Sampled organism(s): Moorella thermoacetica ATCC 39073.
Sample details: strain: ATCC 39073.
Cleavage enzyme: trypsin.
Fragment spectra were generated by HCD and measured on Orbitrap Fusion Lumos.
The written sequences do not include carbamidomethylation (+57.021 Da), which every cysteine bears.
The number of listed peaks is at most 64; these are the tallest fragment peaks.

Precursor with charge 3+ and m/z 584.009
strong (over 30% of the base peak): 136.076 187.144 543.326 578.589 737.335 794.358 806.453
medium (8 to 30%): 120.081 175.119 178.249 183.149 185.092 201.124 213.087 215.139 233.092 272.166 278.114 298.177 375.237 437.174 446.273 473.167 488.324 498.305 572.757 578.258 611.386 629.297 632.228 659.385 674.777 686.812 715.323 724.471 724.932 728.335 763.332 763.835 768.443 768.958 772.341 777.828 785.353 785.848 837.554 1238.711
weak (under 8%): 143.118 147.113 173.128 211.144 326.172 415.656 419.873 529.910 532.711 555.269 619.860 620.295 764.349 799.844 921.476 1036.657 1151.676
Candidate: TISPLSDAQILLHTLK - near certain
Mods: none | Calculated mass: 1749.0036 Da | Bond coverage: 10 of 15 | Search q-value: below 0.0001 | Precursor neutral mass: 1749.005 Da
Annotated peaks:
147.113: y1
187.144: a2
215.139: b2
298.177: int ISP
498.305: y4
611.386: y5
619.860: y11^2
724.471: y6
724.932: y13^2
768.443: y14^2
837.554: y7
1036.657: y9
1151.676: y10
1238.711: y11